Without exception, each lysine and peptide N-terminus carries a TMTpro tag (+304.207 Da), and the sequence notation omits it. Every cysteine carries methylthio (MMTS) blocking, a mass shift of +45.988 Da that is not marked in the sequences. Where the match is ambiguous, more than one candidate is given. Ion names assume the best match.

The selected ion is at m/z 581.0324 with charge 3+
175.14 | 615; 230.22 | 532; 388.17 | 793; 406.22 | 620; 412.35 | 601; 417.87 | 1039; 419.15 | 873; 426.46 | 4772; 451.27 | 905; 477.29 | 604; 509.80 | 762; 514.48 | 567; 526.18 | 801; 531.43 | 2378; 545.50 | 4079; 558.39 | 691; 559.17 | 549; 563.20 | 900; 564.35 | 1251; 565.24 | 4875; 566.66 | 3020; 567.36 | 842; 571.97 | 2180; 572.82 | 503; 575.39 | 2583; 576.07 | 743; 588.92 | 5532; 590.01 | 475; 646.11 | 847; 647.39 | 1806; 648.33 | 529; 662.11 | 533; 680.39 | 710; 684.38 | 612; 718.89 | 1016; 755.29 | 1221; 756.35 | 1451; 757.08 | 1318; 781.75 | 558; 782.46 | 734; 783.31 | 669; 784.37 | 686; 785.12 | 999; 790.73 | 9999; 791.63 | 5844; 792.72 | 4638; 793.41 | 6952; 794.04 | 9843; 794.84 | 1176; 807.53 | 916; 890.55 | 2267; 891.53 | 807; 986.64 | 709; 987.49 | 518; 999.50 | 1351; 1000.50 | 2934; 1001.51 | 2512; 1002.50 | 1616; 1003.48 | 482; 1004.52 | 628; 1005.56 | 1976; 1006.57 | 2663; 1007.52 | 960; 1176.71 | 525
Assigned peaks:
451.27 y1 +K
565.24 y2 +N
680.39 y3 +D
793.41 y4 +L
890.55 y5 +P
662.11 y6^2 +K
419.15 b1 +N
426.46 b2^2 +K
531.43 b4^2 +PL
1176.71 b5 +D
588.92 b5^2
646.11 b6^2 +N
388.17 y4-H2O^2
575.39 parent-H2O^3
891.53 y5 iso1
Candidate: NKPLDNK
Certainty: confident
Modifications: only the fixed ones
Molecular formula: C59[13C]21H136N14[15N]6O21
Calculated monoisotopic mass: 1740.0716 Da
Error: +2.2 ppm
Explained intensity: 30%
Organism: Homo sapiens
Order not fixed by the main ion series: none

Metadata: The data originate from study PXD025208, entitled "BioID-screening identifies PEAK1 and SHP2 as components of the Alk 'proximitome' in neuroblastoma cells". The origin of the sample is Homo sapiens. Sample conditions: strain: neuroblastoma cell line expressing inducible ALK-BirA*; material: cells; extract: streptavidin pull-down of biotinylated proteins. The proteins underwent trypsin digestion. Precursors were fragmented using CID; instrument: Orbitrap Fusion Lumos. Fragments were measured at unit resolution, so match them within 0.5 m/z.